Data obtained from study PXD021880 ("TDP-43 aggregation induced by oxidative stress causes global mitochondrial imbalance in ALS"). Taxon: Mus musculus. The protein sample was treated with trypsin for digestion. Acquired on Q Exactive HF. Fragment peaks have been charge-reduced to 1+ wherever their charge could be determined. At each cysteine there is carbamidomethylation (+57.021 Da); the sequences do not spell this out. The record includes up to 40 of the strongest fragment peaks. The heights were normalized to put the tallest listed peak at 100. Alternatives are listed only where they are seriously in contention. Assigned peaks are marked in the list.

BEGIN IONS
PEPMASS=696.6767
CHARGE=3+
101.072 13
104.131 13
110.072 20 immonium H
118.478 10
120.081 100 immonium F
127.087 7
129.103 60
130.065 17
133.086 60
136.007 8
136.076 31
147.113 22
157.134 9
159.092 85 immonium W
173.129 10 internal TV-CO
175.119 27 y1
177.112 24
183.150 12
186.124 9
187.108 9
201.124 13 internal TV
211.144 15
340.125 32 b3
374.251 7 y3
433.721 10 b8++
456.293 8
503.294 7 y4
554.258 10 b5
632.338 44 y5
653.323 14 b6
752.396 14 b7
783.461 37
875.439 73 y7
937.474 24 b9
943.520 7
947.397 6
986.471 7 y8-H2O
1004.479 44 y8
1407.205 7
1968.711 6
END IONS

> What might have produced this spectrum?
SDHLTVVNAFEGWEEAKR
Posterior probability: 99%

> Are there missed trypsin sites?
Cleavage did not occur after K17; the total is 1.

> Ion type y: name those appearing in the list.
y1, y3, y4, y5, y7 and y8.

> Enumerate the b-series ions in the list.
b3, b5, b6, b7, b8 and b9.

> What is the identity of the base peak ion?
m/z 120.081 represents immonium F, namely the immonium ion of phenylalanine.